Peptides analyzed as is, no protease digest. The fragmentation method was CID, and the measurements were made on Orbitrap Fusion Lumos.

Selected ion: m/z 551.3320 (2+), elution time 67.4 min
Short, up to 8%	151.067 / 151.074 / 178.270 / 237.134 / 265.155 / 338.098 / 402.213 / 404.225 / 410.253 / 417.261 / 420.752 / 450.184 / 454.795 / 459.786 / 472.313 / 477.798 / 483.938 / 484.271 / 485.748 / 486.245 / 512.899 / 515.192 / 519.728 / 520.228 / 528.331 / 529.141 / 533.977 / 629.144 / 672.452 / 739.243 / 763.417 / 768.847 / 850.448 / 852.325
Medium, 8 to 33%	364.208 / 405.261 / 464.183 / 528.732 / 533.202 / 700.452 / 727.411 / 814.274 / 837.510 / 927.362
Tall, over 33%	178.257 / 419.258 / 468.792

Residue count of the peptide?
The peptide has 9 residues.

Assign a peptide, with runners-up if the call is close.
RLFLGIHVF (near certain, 99%)

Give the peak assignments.
265.155 [y2], 402.213 [y3], 417.261 [b3], 700.452 [b6], 837.510 [b7], 419.258 [b7++], 468.792 [b8++], 410.253 [b7-H2O++], 459.786 [b8-H2O++], 672.452 [a6], 237.134 [internal HV]

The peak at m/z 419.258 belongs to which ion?
The ion b7++ accounts for m/z 419.258: the first 7 residues (RLFLGIH), charge 2+.

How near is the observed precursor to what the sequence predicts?
The theoretical m/z is 551.3320, which gives an error of 0.0 ppm.